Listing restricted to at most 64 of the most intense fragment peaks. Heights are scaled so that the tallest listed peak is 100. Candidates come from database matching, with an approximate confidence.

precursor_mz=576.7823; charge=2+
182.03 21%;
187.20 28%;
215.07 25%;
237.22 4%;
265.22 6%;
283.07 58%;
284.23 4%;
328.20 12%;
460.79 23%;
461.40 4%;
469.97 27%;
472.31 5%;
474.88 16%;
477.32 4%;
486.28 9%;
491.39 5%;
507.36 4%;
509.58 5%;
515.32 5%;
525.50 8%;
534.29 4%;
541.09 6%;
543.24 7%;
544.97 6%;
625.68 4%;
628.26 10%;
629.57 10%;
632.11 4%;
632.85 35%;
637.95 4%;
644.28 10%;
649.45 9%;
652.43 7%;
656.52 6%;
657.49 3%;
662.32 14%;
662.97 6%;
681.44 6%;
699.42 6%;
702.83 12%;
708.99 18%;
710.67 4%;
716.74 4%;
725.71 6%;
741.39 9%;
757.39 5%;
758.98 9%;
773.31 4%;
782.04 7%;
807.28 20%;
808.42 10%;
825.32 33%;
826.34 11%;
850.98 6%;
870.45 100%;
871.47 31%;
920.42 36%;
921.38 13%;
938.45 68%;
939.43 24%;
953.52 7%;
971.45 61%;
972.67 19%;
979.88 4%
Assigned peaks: 182.03 y1 | 283.07 y2 | 662.32 y5 | 825.32 y6 | 938.45 y7 | 469.97 y7^2 | 215.07 b2 | 328.20 b3 | 628.26 b5 | 741.39 b6 | 870.45 b7 | 971.45 b8 | 486.28 b8^2 | 644.28 y5-H2O | 807.28 y6-H2O | 460.79 y7-H2O^2 | 953.52 b8-H2O | 187.20 a2 | 808.42 y6-H2O M+1 | 826.34 y6 M+1 | 871.47 b7 M+1 | 939.43 y7 M+1
Peptide: DVIYHLETY
Match probability: 0.99
PTMs: none | Elemental formula: C54H77N11O17 | Mass error: +0.1 ppm | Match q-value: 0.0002 | Source protein: Probable asparagine synthetase [glutamine-hydrolyzing] (asn1, P78753) | Protein positions: 318-326 | Neutral mass: 1151.550 Da

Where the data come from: The biological material was derived from Schizosaccharomyces pombe OY26. Recorded for this sample: strain: oy26; material: whole cell lysate; extract: in-gel digest with AspN. Digestion of the proteins employed Asp-N. MS instrument: LTQ Orbitrap Elite | fragmentation: CID. MS2 resolution: low (0.5 m/z tolerance).